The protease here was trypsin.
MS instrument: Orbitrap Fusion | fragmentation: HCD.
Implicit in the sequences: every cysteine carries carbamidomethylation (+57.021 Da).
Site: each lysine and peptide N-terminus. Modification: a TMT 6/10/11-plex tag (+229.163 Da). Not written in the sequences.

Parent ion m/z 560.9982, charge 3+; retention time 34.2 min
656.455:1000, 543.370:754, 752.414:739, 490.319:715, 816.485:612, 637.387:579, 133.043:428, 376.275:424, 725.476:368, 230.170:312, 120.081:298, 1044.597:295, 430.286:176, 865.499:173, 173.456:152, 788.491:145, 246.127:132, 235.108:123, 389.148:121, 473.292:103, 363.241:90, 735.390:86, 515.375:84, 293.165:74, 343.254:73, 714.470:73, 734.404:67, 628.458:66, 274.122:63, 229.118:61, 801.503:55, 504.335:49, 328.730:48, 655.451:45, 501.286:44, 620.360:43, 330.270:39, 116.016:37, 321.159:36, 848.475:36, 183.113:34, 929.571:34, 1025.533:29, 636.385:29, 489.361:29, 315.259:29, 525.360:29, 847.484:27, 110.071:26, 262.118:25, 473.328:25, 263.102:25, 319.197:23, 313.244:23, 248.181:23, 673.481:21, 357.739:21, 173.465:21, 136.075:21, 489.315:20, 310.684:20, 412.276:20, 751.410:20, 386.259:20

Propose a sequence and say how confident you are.
LSLLCIDFNK [99%]

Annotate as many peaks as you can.
120.081 is F immonium | 133.043 is C(cam) immonium | 229.118 is int(ID) | 230.170 is tag ion | 235.108 is int(DF-CO) | 246.127 is int(LC-CO) | 262.118 is int(FN) | 263.102 is int(DF) | 274.122 is int(LC) | 310.684 is y3-NH3(2+) | 315.259 is a1 | 319.197 is y3(2+) | 343.254 is b1 | 376.275 is y1 | 389.148 is int(CID) | 412.276 is b2-H2O | 430.286 is b2 | 473.292 is y2-NH3 | 490.319 is y2 | 515.375 is a3 | 525.360 is b3-H2O | 543.370 is b3 | 620.360 is y3-NH3 | 628.458 is a4 | 637.387 is y3 | 656.455 is b4 | 734.404 is y4-H2O | 735.390 is y4-NH3 | 752.414 is y4 | 788.491 is a5 | 816.485 is b5 | 847.484 is y5-H2O | 848.475 is y5-NH3 | 865.499 is y5 | 929.571 is b6 | 1025.533 is y6 | 1044.597 is b7

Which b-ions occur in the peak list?
b1, b2, b3, b4, b5, b6 and b7.

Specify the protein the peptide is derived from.
Thimet oligopeptidase (THOP1, P52888), residues 171 to 180.

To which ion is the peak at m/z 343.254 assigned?
Peak m/z 343.254 -> b1: the first residue (L), charge 1+.